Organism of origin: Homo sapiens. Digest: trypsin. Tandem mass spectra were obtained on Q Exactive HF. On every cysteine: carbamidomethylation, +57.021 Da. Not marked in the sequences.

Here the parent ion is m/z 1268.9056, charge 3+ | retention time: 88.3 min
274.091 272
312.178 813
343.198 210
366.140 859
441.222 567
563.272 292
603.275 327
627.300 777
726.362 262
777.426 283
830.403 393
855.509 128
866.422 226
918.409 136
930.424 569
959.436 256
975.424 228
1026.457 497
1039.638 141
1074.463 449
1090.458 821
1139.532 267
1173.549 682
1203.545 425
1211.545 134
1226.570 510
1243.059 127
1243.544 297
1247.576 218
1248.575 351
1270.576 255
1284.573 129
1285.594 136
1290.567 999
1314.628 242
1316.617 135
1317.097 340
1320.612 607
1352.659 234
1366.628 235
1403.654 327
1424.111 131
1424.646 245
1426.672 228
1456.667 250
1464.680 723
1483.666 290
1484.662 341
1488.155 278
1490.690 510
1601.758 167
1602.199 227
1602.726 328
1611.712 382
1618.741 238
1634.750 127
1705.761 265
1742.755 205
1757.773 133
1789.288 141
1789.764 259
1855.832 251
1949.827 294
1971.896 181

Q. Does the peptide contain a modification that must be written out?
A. Yes. Mods: oxidation on M26.

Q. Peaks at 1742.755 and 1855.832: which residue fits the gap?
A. The residue matching the gap of 113.077 is leucine or isoleucine (L/I), residue mass 113.084.

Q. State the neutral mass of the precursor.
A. 3803.695 Da, i.e. (m/z − 1.00728) × 3.

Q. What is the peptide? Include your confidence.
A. VKDMENLEDVFYQMIDESQSLSLCGM(ox)VWEHR
How sure: 99%

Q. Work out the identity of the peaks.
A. {"312.178": "y2+ +HR", "441.222": "y3+ +E", "627.300": "y4+ +W", "726.362": "y5+ +V", "930.424": "y7+ +GM(ox)", "1090.458": "y8+ +C", "1203.545": "y9+ +L", "1290.567": "y10+ +S", "1403.654": "y11+ +L", "1490.690": "y12+ +S", "1618.741": "y13+ +Q", "1705.761": "y14+ +S", "1949.827": "y16+ +DE", "975.424": "y16++", "1243.059": "y20++", "1488.155": "y24++", "1789.288": "y29++", "343.198": "b3+ +VKD", "603.275": "b5+ +ME", "830.403": "b7+ +NL", "959.436": "b8+ +E", "1074.463": "b9+ +D", "1173.549": "b10+ +V", "1320.612": "b11+ +F", "1483.666": "b12+ +Y", "1611.712": "b13+ +Q", "1742.755": "b14+ +M", "1855.832": "b15+ +I", "866.422": "y7-CH4SO+", "1026.457": "y8-CH4SO+", "1139.532": "y9-CH4SO+", "1226.570": "y10-CH4SO+", "1247.576": "precursor-CH4SO+++", "1484.662": "b12+ 13C"}